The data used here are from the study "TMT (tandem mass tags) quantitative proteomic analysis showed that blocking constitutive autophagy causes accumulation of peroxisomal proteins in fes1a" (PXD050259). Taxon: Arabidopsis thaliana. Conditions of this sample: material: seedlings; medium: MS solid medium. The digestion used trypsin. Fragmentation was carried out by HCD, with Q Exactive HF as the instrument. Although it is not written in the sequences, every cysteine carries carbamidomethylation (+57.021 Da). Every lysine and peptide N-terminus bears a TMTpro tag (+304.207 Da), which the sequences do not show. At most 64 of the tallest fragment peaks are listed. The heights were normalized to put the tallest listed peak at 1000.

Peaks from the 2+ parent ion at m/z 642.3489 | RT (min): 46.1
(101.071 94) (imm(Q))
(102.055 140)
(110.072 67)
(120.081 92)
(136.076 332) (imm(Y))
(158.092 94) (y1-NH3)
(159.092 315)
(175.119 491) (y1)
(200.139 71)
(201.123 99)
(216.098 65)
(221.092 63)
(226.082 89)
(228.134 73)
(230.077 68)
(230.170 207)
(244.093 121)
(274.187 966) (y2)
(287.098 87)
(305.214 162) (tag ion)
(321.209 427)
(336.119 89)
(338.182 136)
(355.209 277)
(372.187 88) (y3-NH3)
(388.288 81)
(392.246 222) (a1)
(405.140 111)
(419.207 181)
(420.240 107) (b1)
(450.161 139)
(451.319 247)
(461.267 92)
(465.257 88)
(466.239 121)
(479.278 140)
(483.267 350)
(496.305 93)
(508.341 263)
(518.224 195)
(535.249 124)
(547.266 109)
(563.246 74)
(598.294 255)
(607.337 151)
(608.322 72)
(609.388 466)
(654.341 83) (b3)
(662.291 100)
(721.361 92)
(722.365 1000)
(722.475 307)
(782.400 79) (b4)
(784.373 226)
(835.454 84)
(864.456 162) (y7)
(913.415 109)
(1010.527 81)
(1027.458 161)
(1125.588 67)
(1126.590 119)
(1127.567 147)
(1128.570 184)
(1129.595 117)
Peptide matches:
#1 DYAQIDVR - almost certain
Elemental formula: C50[13C]7H91N13[15N]2O18 | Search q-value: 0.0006 | Order not fixed by the main ion series: Y2-A3, I5-D6